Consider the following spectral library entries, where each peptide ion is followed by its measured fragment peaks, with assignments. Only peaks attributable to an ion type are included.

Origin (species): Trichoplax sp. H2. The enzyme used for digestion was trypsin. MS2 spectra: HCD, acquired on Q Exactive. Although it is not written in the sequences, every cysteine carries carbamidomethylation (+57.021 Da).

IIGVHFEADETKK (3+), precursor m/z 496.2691
110.071(65) [imm(H)]
120.081(56) [imm(F)]
129.102(100) [y1-H2O]
130.086(24) [y1-NH3]
147.112(38) [y1]
157.097(7) [internal GV]
199.180(60) [a2]
201.087(17) [internal EA]
227.174(8) [b2]
294.155(23) [internal GVH]
552.773(29) [y9++]
630.815(36) [y11++]
678.847(7) [y12-NH3++]
687.351(16) [y12++]
820.408(8) [y7]
967.467(16) [y8]
ID confidence: very high, 99%

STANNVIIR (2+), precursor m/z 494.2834
72.081(35) [imm(V)]
74.061(13) [imm(T)]
86.097(100) [imm(L/I)]
145.097(5) [internal TA-CO]
161.092(33) [a2]
171.076(38) [b2-H2O]
173.092(5) [internal TA]
175.119(41) [y1]
186.087(6) [internal AN]
189.087(21) [b2]
199.181(21) [internal II-CO]
214.118(5) [internal NV]
227.175(4) [internal II]
242.112(21) [b3-H2O]
288.203(19) [y2]
401.287(39) [y3]
500.355(15) [y4]
614.397(17) [y5]
728.442(25) [y6]
799.476(26) [y7]
ID confidence: very high, 99%

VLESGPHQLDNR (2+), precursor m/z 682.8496
175.119(15) [y1]
185.165(52) [a2]
213.159(44) [b2]
243.133(10) [internal LE]
289.161(100) [y2]
512.250(16) [y9++]
567.768(11) [y10-H2O++]
576.772(9) [y10++]
633.315(16) [y11++]
673.835(13) [precursor-H2O++]
936.455(14) [y8]
1023.484(15) [y9]
1076.521(11) [b10]
ID confidence: very high, 99%

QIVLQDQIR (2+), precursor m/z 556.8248
84.045(8) [imm(Q-NH3)]
86.097(100) [imm(L/I)]
101.071(8) [a1]
175.119(22) [y1]
214.155(66) [a2]
224.139(35) [b2-H2O]
242.150(31) [b2]
244.092(29) [internal QD]
323.207(15) [b3-H2O]
324.191(19) [b3-NH3]
341.217(14) [b3]
357.177(13) [internal LQD]
386.721(6) [y6++]
416.263(17) [y3]
531.289(31) [y4]
547.817(42) [precursor-H2O++]
642.318(15) [y5-NH3]
659.345(58) [y5]
772.434(60) [y6]
871.499(65) [y7]
ID confidence: very high, 99%